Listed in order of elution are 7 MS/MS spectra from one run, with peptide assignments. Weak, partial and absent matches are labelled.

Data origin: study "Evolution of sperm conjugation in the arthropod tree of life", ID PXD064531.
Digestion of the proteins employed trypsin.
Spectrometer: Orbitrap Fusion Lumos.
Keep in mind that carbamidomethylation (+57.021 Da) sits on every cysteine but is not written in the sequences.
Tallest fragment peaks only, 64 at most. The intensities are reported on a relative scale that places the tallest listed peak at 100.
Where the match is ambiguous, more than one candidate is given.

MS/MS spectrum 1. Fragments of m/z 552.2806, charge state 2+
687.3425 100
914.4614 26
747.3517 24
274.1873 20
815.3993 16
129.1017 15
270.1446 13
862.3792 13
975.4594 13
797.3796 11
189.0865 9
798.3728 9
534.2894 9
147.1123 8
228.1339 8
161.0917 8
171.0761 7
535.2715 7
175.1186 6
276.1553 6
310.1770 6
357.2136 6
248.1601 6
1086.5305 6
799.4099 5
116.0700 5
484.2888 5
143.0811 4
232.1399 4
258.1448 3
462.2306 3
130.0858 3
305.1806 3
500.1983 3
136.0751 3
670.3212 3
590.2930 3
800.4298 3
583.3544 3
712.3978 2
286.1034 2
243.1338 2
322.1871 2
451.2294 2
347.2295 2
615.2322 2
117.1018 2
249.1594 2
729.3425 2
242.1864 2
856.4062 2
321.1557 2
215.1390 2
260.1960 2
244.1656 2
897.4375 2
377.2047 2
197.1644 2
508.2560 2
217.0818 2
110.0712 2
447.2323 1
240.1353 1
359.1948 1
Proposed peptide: KLDPDSAETK
How sure: very high
PTMs: none; Precursor mass error: -3.6 ppm; Residues the ladder does not order: P4-D5, S6-A7
Identified fragments:
687.3425 100 "?"
914.4614 26 "?"
747.3517 24 "y7"
274.1873 20 "?"
815.3993 16 "?"
129.1017 15 "y1-H2O"
270.1446 13 "?"
862.3792 13 "y8"
975.4594 13 "y9"
797.3796 11 "?"
189.0865 9 "?"
798.3728 9 "?"
534.2894 9 "?"
147.1123 8 "y1"
228.1339 8 "?"
161.0917 8 "?"
171.0761 7 "?"
535.2715 7 "y5"
175.1186 6 "?"
276.1553 6 "?"
310.1770 6 "?"
357.2136 6 "b3"
248.1601 6 "y2"
1086.5305 6 "?"
799.4099 5 "?"
116.0700 5 "?"
484.2888 5 "?"
143.0811 4 "?"
232.1399 4 "?"
258.1448 3 "?"
462.2306 3 "?"
130.0858 3 "y1-NH3"
305.1806 3 "?"
500.1983 3 "?"
136.0751 3 "?"
670.3212 3 "?"
590.2930 3 "?"
800.4298 3 "?"
583.3544 3 "?"
712.3978 2 "?"
286.1034 2 "?"
243.1338 2 "?"
322.1871 2 "?"
451.2294 2 "?"
347.2295 2 "?"
615.2322 2 "?"
117.1018 2 "?"
249.1594 2 "?"
729.3425 2 "y7-H2O"
242.1864 2 "b2"
856.4062 2 "b8"
321.1557 2 "?"
215.1390 2 "?"
260.1960 2 "?"
244.1656 2 "?"
897.4375 2 "?"
377.2047 2 "y3"
197.1644 2 "?"
508.2560 2 "?"
217.0818 2 "?"
110.0712 2 "?"
447.2323 1 "?"
240.1353 1 "?"
359.1948 1 "y3-H2O"

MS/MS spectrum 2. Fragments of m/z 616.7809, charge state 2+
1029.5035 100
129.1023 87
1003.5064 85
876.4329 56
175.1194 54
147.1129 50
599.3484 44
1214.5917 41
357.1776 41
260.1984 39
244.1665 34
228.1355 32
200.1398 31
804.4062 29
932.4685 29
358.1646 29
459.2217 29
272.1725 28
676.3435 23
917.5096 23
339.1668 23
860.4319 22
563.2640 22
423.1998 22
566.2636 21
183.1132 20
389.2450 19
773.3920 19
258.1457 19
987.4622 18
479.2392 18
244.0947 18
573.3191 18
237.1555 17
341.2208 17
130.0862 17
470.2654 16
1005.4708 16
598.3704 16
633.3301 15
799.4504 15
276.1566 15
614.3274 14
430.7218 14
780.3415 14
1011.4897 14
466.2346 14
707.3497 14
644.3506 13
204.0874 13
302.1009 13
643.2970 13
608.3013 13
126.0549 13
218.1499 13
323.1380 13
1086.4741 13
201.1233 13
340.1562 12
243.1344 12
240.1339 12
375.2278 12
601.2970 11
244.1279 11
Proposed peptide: [+42.0106]-SGDASEAHFAAK
How sure: high
PTMs: acetylation on the N-terminus; Precursor mass error: +0.3 ppm; Residues the ladder does not order: S1-D3, H8-A10
Identified fragments:
1029.5035 100 "?"
129.1023 87 "y1-H2O"
1003.5064 85 "?"
876.4329 56 "?"
175.1194 54 "?"
147.1129 50 "y1"
599.3484 44 "?"
1214.5917 41 "?"
357.1776 41 "?"
260.1984 39 "?"
244.1665 34 "?"
228.1355 32 "?"
200.1398 31 "y2-H2O"
804.4062 29 "?"
932.4685 29 "?"
358.1646 29 "?"
459.2217 29 "?"
272.1725 28 "?"
676.3435 23 "?"
917.5096 23 "?"
339.1668 23 "?"
860.4319 22 "y8"
563.2640 22 "?"
423.1998 22 "?"
566.2636 21 "?"
183.1132 20 "?"
389.2450 19 "?"
773.3920 19 "y7"
258.1457 19 "?"
987.4622 18 "?"
479.2392 18 "?"
244.0947 18 "?"
573.3191 18 "y5"
237.1555 17 "?"
341.2208 17 "?"
130.0862 17 "y1-NH3"
470.2654 16 "?"
1005.4708 16 "?"
598.3704 16 "?"
633.3301 15 "?"
799.4504 15 "?"
276.1566 15 "?"
614.3274 14 "?"
430.7218 14 "y8 2+"
780.3415 14 "?"
1011.4897 14 "?"
466.2346 14 "y9 2+"
707.3497 14 "?"
644.3506 13 "y6"
204.0874 13 "?"
302.1009 13 "b3"
643.2970 13 "?"
608.3013 13 "?"
126.0549 13 "?"
218.1499 13 "y2"
323.1380 13 "?"
1086.4741 13 "y11-NH3"
201.1233 13 "y2-NH3"
340.1562 12 "?"
243.1344 12 "?"
240.1339 12 "?"
375.2278 12 "?"
601.2970 11 "?"
244.1279 11 "?"

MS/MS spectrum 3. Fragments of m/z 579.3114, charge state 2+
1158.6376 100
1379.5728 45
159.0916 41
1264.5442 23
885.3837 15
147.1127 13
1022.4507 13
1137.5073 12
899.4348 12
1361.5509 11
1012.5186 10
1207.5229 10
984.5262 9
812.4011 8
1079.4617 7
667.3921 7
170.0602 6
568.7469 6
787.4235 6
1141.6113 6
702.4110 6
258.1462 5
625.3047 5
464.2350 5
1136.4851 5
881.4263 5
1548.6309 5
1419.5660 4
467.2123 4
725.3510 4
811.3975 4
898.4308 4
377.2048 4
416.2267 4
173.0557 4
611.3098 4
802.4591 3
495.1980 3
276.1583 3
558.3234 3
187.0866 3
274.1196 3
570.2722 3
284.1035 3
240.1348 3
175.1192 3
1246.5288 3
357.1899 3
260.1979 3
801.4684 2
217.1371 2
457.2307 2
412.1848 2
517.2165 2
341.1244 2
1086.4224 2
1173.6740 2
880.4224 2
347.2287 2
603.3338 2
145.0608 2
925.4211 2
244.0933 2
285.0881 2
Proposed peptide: AERPDLESLK
How sure: high
PTMs: none; Precursor mass error: -0.5 ppm; Residues the ladder does not order: A1-R3, P4-E7
Identified fragments:
1158.6376 100 "?"
1379.5728 45 "?"
159.0916 41 "?"
1264.5442 23 "?"
885.3837 15 "?"
147.1127 13 "y1"
1022.4507 13 "?"
1137.5073 12 "?"
899.4348 12 "?"
1361.5509 11 "?"
1012.5186 10 "?"
1207.5229 10 "?"
984.5262 9 "?"
812.4011 8 "?"
1079.4617 7 "?"
667.3921 7 "?"
170.0602 6 "?"
568.7469 6 "?"
787.4235 6 "?"
1141.6113 6 "?"
702.4110 6 "?"
258.1462 5 "?"
625.3047 5 "?"
464.2350 5 "?"
1136.4851 5 "?"
881.4263 5 "?"
1548.6309 5 "?"
1419.5660 4 "?"
467.2123 4 "?"
725.3510 4 "?"
811.3975 4 "b7"
898.4308 4 "b8"
377.2048 4 "?"
416.2267 4 "?"
173.0557 4 "?"
611.3098 4 "?"
802.4591 3 "?"
495.1980 3 "?"
276.1583 3 "?"
558.3234 3 "?"
187.0866 3 "?"
274.1196 3 "?"
570.2722 3 "?"
284.1035 3 "?"
240.1348 3 "?"
175.1192 3 "?"
1246.5288 3 "?"
357.1899 3 "b3"
260.1979 3 "y2"
801.4684 2 "?"
217.1371 2 "?"
457.2307 2 "?"
412.1848 2 "?"
517.2165 2 "?"
341.1244 2 "?"
1086.4224 2 "?"
1173.6740 2 "?"
880.4224 2 "b8-H2O"
347.2287 2 "y3"
603.3338 2 "?"
145.0608 2 "?"
925.4211 2 "?"
244.0933 2 "?"
285.0881 2 "?"

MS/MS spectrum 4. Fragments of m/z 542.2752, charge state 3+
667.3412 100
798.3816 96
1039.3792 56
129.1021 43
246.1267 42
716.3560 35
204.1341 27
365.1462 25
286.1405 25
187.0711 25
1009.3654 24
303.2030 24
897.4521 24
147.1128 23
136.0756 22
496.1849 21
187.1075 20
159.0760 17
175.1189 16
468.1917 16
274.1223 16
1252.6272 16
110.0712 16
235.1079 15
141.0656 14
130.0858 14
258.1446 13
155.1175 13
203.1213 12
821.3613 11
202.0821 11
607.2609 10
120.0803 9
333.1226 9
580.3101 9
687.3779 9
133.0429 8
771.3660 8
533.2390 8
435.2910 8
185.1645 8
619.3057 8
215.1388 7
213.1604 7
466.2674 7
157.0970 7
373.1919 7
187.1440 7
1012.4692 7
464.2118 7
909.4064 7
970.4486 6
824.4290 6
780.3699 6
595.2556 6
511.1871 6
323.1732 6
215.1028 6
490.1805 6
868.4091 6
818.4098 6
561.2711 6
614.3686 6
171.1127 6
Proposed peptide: CLVLEDAHNGVQAAK
How sure: high
PTMs: only the fixed ones; Precursor mass error: -0.1 ppm; Residues the ladder does not order: C1-L2, L4-H8, N9-A14
Identified fragments:
667.3412 100 "y13-H2O 2+"
798.3816 96 "?"
1039.3792 56 "?"
129.1021 43 "y1-H2O"
246.1267 42 "a2"
716.3560 35 "?"
204.1341 27 "?"
365.1462 25 "?"
286.1405 25 "?"
187.0711 25 "?"
1009.3654 24 "?"
303.2030 24 "?"
897.4521 24 "?"
147.1128 23 "y1"
136.0756 22 "?"
496.1849 21 "?"
187.1075 20 "?"
159.0760 17 "?"
175.1189 16 "?"
468.1917 16 "?"
274.1223 16 "b2"
1252.6272 16 "y12"
110.0712 16 "H immonium"
235.1079 15 "?"
141.0656 14 "?"
130.0858 14 "y1-NH3"
258.1446 13 "?"
155.1175 13 "?"
203.1213 12 "?"
821.3613 11 "?"
202.0821 11 "?"
607.2609 10 "?"
120.0803 9 "?"
333.1226 9 "?"
580.3101 9 "?"
687.3779 9 "y7"
133.0429 8 "a1"
771.3660 8 "?"
533.2390 8 "?"
435.2910 8 "?"
185.1645 8 "?"
619.3057 8 "?"
215.1388 7 "?"
213.1604 7 "?"
466.2674 7 "?"
157.0970 7 "?"
373.1919 7 "b3"
187.1440 7 "?"
1012.4692 7 "?"
464.2118 7 "?"
909.4064 7 "?"
970.4486 6 "?"
824.4290 6 "?"
780.3699 6 "?"
595.2556 6 "?"
511.1871 6 "?"
323.1732 6 "?"
215.1028 6 "?"
490.1805 6 "?"
868.4091 6 "?"
818.4098 6 "?"
561.2711 6 "y11-H2O 2+"
614.3686 6 "?"
171.1127 6 "?"
Probably mixed in: ADVMSNYVGK (2+), giving b2 187.0711, y2 204.1341, b3 286.1405, y3 303.2030, y4 466.2674, y5 580.3101, y7 798.3816, y8 897.4521

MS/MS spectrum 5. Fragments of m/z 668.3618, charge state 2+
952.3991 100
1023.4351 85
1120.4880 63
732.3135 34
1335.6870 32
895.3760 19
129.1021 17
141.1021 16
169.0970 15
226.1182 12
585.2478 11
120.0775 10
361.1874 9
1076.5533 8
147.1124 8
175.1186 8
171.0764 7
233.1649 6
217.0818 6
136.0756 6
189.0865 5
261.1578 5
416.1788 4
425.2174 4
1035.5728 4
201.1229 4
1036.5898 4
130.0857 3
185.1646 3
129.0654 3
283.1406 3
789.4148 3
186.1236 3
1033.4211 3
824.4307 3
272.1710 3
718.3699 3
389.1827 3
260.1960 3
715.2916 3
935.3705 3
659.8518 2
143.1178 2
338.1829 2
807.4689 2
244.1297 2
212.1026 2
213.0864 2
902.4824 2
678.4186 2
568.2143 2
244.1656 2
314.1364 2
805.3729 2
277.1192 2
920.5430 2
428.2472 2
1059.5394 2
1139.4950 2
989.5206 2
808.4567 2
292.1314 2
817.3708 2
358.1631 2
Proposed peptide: DGKDIEFVATIK
How sure: high
PTMs: none; Precursor mass error: +0.6 ppm; Residues the ladder does not order: D1-K3, V8-T10
Identified fragments:
952.3991 100 "?"
1023.4351 85 "?"
1120.4880 63 "?"
732.3135 34 "?"
1335.6870 32 "?"
895.3760 19 "?"
129.1021 17 "y1-H2O"
141.1021 16 "?"
169.0970 15 "?"
226.1182 12 "?"
585.2478 11 "?"
120.0775 10 "?"
361.1874 9 "?"
1076.5533 8 "?"
147.1124 8 "y1"
175.1186 8 "?"
171.0764 7 "?"
233.1649 6 "?"
217.0818 6 "?"
136.0756 6 "?"
189.0865 5 "?"
261.1578 5 "?"
416.1788 4 "b4"
425.2174 4 "?"
1035.5728 4 "y9"
201.1229 4 "?"
1036.5898 4 "?"
130.0857 3 "y1-NH3"
185.1646 3 "?"
129.0654 3 "?"
283.1406 3 "b3-H2O"
789.4148 3 "?"
186.1236 3 "?"
1033.4211 3 "?"
824.4307 3 "?"
272.1710 3 "?"
718.3699 3 "?"
389.1827 3 "?"
260.1960 3 "y2"
715.2916 3 "?"
935.3705 3 "?"
659.8518 2 "precursor-NH3 2+"
143.1178 2 "?"
338.1829 2 "?"
807.4689 2 "y7"
244.1297 2 "?"
212.1026 2 "?"
213.0864 2 "?"
902.4824 2 "?"
678.4186 2 "y6"
568.2143 2 "?"
244.1656 2 "?"
314.1364 2 "?"
805.3729 2 "b7"
277.1192 2 "?"
920.5430 2 "y8"
428.2472 2 "?"
1059.5394 2 "?"
1139.4950 2 "?"
989.5206 2 "?"
808.4567 2 "?"
292.1314 2 "?"
817.3708 2 "?"
358.1631 2 "?"
Probably mixed in: TDPAGYFCSYR (2+), giving y1 175.1186, b2 217.0818, b3 314.1364, y2 338.1829, y3 425.2174, y4 585.2478, y5 732.3135, y6 895.3760, y7 952.3991, y8 1023.4351, y9 1120.4880

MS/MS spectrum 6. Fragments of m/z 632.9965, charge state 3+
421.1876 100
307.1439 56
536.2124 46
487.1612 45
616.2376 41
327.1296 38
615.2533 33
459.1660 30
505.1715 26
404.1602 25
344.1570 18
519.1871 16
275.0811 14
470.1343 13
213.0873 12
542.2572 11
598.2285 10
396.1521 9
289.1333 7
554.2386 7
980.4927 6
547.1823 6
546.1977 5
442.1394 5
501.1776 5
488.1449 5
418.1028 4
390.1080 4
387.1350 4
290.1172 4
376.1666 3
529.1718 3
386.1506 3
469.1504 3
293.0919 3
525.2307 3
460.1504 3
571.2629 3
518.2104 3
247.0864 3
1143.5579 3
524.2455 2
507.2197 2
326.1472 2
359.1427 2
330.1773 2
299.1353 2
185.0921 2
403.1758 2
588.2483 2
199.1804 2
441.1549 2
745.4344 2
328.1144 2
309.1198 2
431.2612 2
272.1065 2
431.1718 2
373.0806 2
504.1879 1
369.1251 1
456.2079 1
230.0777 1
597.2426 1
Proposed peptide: LINLYHYPNNYLFGR
How sure: low
Identified fragments:
421.1876 100 "?"
307.1439 56 "?"
536.2124 46 "?"
487.1612 45 "?"
616.2376 41 "?"
327.1296 38 "?"
615.2533 33 "?"
459.1660 30 "?"
505.1715 26 "?"
404.1602 25 "?"
344.1570 18 "?"
519.1871 16 "?"
275.0811 14 "?"
470.1343 13 "?"
213.0873 12 "?"
542.2572 11 "?"
598.2285 10 "?"
396.1521 9 "?"
289.1333 7 "?"
554.2386 7 "?"
980.4927 6 "y8"
547.1823 6 "?"
546.1977 5 "?"
442.1394 5 "?"
501.1776 5 "?"
488.1449 5 "?"
418.1028 4 "?"
390.1080 4 "?"
387.1350 4 "?"
290.1172 4 "?"
376.1666 3 "?"
529.1718 3 "?"
386.1506 3 "?"
469.1504 3 "?"
293.0919 3 "?"
525.2307 3 "?"
460.1504 3 "?"
571.2629 3 "?"
518.2104 3 "?"
247.0864 3 "?"
1143.5579 3 "y9"
524.2455 2 "?"
507.2197 2 "?"
326.1472 2 "?"
359.1427 2 "?"
330.1773 2 "?"
299.1353 2 "?"
185.0921 2 "?"
403.1758 2 "?"
588.2483 2 "?"
199.1804 2 "a2"
441.1549 2 "?"
745.4344 2 "?"
328.1144 2 "?"
309.1198 2 "?"
431.2612 2 "?"
272.1065 2 "?"
431.1718 2 "?"
373.0806 2 "?"
504.1879 1 "?"
369.1251 1 "?"
456.2079 1 "?"
230.0777 1 "?"
597.2426 1 "?"

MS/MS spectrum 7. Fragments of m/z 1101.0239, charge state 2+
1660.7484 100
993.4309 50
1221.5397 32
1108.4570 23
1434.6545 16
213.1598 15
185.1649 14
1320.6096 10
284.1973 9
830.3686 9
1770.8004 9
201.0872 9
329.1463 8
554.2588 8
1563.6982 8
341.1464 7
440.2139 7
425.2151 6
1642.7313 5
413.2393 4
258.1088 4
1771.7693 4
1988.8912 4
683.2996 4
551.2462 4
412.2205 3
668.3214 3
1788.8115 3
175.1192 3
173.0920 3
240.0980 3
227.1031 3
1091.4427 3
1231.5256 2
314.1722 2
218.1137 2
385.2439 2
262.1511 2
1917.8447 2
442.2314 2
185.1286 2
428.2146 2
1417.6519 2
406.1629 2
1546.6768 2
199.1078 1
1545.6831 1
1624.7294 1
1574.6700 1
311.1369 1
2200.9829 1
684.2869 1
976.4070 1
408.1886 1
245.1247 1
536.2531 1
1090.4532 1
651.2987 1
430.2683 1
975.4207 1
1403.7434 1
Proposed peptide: VIAEQPENVIDYFEEYSR
How sure: very high
PTMs: none; Precursor mass error: +0.4 ppm; Residues the ladder does not order: V1-I2
Identified fragments:
1660.7484 100 "y13"
993.4309 50 "y7"
1221.5397 32 "y9"
1108.4570 23 "y8"
1434.6545 16 "y11"
213.1598 15 "b2"
185.1649 14 "a2"
1320.6096 10 "y10"
284.1973 9 "b3"
830.3686 9 "y6"
1770.8004 9 "y14-H2O"
201.0872 9 "internal-AE"
329.1463 8 "internal-AEQ"
554.2588 8 "y4"
1563.6982 8 "y12"
341.1464 7 "internal-PEN"
440.2139 7 "internal-PENV"
425.2151 6 "y3"
1642.7313 5 "y13-H2O"
413.2393 4 "b4"
258.1088 4 "internal-EQ"
1771.7693 4 "y14-NH3"
1988.8912 4 "y16"
683.2996 4 "y5"
551.2462 4 "?"
412.2205 3 "?"
668.3214 3 "internal-PENVID"
1788.8115 3 "y14"
175.1192 3 "y1"
173.0920 3 "internal-AE-CO"
240.0980 3 "internal-EQ-H2O"
227.1031 3 "internal-PE"
1091.4427 3 "?"
1231.5256 2 "?"
314.1722 2 "internal-IAE"
218.1137 2 "?"
385.2439 2 "a4"
262.1511 2 "y2"
1917.8447 2 "y15"
442.2314 2 "internal-IAEQ"
185.1286 2 "internal-IA"
428.2146 2 "?"
1417.6519 2 "?"
406.1629 2 "internal-FEE"
1546.6768 2 "y12-NH3"
199.1078 1 "internal-PE-CO"
1545.6831 1 "y12-H2O"
1624.7294 1 "?"
1574.6700 1 "?"
311.1369 1 "internal-YF"
2200.9829 1 "?"
684.2869 1 "?"
976.4070 1 "y7-NH3"
408.1886 1 "y3-NH3"
245.1247 1 "y2-NH3"
536.2531 1 "?"
1090.4532 1 "y8-H2O"
651.2987 1 "?"
430.2683 1 "?"
975.4207 1 "y7-H2O"
1403.7434 1 "?"